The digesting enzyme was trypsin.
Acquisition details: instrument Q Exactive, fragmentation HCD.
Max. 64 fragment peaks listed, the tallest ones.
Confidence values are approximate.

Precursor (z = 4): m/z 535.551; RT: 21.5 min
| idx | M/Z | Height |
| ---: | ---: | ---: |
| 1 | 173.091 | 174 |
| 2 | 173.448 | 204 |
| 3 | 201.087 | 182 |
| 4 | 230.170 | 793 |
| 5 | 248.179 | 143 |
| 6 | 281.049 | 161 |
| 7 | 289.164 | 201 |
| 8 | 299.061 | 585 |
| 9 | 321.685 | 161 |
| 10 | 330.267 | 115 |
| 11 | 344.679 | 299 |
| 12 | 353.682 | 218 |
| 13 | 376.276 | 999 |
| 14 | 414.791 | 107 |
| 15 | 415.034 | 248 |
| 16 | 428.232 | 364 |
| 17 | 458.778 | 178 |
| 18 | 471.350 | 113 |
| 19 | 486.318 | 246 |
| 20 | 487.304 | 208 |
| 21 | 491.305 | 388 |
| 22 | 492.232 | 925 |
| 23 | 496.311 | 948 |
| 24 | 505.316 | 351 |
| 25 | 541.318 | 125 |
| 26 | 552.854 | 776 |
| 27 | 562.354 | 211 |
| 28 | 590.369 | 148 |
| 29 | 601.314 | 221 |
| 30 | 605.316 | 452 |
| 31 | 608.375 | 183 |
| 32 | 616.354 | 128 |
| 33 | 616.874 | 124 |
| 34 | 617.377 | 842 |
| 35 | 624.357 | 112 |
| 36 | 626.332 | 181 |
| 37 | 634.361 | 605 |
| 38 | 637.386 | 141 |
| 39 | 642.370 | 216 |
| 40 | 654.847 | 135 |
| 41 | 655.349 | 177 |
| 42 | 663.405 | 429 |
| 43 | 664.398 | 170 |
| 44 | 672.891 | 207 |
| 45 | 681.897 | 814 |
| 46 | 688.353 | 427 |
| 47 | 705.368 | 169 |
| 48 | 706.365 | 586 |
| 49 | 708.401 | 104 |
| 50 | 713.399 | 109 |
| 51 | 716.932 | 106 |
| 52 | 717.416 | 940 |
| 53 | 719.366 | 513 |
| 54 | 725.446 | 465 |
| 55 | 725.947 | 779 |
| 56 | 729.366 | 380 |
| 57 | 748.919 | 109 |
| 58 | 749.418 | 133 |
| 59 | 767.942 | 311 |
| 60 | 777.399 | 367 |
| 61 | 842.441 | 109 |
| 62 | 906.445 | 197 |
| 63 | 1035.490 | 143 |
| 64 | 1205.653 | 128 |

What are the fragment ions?
  173.091 TA internal
  201.087 AE internal
  230.170 cleaved tag
  376.276 y1
  428.232 b2-CH4SO
  471.350 LK(+229.16) internal
  487.304 y2-H2O
  492.232 b2
  496.311 y4++
  505.316 y2
  541.318 b3-CH4SO
  552.854 y5++
  605.316 b3
  608.375 y6-H2O++
  616.354 y3-H2O
  617.377 y6++
  634.361 y3
  672.891 y7-H2O++
  681.897 y7++
  688.353 b4-H2O
  706.365 b4
  713.399 b5-CH4SO
  717.416 y8++
  767.942 y9++
  777.399 b5
  842.441 b6-CH4SO
  906.445 b6
  1035.490 b7

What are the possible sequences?
#1 (+229.16)-M(+15.99)DLTAEELK(+229.16)EEK(+229.16), 99%

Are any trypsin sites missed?
Yes; the enzyme missed 1, after K9.